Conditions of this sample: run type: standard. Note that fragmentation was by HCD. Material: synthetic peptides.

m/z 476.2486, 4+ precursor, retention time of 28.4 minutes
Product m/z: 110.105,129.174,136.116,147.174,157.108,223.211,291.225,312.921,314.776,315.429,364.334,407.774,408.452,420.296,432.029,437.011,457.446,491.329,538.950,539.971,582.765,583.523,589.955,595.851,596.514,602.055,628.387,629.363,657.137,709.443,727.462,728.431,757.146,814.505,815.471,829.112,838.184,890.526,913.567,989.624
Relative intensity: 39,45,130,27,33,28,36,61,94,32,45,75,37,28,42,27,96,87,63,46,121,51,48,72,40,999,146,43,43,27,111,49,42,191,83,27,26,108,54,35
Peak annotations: none
ID: VGERPLSSYVSVHAESGK (prob. 60%); alternatively another sequence or form (prob. 40%)
Precursor neutral mass: 1900.965 Da